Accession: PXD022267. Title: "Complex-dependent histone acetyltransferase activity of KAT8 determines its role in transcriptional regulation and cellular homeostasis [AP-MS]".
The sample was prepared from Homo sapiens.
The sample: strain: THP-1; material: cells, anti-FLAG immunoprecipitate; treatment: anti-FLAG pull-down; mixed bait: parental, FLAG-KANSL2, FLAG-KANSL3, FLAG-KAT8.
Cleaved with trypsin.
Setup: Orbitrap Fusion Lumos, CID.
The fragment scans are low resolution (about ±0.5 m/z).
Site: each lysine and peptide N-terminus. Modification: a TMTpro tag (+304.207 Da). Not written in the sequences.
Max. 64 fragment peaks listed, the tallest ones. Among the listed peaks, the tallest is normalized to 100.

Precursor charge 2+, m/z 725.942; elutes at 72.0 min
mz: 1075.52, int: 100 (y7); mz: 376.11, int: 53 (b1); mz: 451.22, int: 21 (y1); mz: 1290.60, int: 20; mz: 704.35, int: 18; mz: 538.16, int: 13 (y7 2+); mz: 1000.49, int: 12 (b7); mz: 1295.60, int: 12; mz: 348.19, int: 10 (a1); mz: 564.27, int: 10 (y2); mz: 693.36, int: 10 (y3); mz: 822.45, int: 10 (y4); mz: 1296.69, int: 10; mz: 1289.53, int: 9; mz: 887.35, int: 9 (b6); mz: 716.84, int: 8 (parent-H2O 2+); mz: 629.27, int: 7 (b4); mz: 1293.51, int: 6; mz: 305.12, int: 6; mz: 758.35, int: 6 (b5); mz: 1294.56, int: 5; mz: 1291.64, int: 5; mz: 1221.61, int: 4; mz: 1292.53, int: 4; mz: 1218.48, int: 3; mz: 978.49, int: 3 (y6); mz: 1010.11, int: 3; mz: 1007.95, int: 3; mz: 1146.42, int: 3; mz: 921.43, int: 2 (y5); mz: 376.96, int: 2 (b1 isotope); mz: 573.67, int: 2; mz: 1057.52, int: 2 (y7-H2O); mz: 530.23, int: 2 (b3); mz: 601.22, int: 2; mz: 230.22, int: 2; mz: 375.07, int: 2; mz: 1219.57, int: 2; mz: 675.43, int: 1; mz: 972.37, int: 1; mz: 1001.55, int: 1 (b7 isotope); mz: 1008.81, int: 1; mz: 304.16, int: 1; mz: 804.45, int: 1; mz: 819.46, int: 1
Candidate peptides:
1. APGVEEIK | 0.99
Molecular formula: C53[13C]14H113N11[15N]4O19
Share of listed intensity explained: 69%
Cleavages seen: 7 of 7
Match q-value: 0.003
Order taken from the database: none